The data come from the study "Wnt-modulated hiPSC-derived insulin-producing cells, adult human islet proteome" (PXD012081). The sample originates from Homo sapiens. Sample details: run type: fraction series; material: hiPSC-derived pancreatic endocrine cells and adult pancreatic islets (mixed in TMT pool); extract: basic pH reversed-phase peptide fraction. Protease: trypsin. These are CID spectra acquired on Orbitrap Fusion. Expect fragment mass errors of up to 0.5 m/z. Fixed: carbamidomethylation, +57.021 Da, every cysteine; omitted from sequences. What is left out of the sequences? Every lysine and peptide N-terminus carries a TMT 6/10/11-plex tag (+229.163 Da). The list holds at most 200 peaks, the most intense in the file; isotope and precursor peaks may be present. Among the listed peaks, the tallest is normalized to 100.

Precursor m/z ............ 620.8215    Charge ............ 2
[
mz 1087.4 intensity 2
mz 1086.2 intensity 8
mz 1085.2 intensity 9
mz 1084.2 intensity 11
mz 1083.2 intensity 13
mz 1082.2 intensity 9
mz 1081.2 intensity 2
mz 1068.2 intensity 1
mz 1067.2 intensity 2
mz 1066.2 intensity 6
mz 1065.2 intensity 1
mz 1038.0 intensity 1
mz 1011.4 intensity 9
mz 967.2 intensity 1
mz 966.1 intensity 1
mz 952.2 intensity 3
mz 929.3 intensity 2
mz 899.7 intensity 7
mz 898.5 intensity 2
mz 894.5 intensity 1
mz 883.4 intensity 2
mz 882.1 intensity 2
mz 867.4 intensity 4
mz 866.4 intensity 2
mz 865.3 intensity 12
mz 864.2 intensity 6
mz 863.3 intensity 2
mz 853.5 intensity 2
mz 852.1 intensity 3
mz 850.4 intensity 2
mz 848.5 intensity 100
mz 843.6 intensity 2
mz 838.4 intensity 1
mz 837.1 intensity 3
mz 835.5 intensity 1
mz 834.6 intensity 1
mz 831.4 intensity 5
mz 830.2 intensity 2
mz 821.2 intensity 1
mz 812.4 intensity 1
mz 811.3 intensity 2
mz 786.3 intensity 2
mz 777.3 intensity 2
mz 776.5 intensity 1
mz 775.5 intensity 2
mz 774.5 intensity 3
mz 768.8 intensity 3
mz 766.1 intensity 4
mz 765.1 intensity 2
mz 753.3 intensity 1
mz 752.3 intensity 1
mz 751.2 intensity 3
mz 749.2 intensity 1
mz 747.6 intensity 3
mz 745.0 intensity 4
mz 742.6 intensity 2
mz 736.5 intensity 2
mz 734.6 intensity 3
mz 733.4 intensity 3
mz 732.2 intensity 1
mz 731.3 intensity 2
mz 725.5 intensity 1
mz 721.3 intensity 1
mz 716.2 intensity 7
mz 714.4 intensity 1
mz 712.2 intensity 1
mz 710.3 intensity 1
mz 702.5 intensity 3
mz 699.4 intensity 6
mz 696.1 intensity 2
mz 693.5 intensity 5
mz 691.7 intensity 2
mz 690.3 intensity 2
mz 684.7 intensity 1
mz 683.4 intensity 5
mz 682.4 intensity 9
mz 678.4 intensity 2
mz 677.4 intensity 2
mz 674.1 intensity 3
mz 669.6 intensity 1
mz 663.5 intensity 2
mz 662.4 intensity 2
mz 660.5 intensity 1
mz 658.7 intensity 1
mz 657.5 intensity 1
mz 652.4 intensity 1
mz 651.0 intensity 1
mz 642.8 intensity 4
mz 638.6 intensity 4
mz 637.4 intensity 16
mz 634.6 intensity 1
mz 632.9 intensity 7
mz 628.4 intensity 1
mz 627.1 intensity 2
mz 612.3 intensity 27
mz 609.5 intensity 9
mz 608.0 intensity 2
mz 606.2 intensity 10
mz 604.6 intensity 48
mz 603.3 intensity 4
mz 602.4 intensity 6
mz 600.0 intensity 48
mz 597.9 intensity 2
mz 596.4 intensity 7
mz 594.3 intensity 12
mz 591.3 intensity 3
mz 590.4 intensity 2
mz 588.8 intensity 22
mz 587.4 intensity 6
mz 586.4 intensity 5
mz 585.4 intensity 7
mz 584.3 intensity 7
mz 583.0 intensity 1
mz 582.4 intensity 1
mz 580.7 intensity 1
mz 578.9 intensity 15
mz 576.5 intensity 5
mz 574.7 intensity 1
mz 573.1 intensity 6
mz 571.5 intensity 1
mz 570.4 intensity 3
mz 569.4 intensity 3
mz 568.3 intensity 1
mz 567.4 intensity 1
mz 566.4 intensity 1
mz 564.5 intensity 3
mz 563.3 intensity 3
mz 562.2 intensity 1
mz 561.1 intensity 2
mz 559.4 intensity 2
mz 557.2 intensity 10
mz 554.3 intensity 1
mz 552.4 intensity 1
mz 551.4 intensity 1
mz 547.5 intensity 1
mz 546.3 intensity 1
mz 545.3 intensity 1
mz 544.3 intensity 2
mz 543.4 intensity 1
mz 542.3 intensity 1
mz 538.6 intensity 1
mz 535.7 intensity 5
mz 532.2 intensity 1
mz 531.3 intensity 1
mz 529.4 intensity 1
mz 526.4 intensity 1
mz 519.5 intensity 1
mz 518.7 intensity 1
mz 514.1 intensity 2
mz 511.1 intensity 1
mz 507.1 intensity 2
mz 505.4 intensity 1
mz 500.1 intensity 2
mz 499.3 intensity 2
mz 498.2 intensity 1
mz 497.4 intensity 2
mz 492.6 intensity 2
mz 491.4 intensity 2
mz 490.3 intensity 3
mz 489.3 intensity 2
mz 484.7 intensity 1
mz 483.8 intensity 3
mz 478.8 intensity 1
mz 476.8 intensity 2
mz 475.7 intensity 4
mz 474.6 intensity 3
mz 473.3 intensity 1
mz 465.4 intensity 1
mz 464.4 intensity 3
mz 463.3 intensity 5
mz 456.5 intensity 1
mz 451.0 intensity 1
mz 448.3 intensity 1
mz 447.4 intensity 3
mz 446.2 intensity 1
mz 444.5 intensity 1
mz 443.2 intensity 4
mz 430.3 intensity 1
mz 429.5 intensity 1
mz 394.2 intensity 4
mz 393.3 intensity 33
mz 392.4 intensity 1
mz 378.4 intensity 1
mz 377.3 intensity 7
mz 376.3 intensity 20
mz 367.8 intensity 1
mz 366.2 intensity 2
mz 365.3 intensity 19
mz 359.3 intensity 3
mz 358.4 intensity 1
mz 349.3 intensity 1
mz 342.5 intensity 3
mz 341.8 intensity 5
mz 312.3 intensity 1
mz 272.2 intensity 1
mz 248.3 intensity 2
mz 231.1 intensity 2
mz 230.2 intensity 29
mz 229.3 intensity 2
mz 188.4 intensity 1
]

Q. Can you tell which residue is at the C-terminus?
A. That is arginine (R).

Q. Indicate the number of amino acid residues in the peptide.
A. 8 amino acid residues.

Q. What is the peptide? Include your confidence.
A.
* YPFPMSNR (confidence 99%)

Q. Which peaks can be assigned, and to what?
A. y3 (376.3), y5 (604.6), y7 (848.5), b1 (393.3), b3 (637.4), b5 (865.3), y4-H2O (489.3), y5-NH3 (587.4), y6-H2O (733.4), y7-NH3 (831.4), a1 (365.3), a3 (609.5), y3+i (377.3), b1+i (394.2), b5+i (866.4)

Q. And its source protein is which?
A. Phosphatidylcholine transfer protein (PCTP, Q9UKL6), residues 105 to 112.

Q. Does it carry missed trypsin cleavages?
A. No.

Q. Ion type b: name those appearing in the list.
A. b1, b3 and b5.

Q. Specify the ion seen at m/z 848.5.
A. The ion y7 accounts for m/z 848.5: the last 7 residues (PFPMSNR), charge 1+.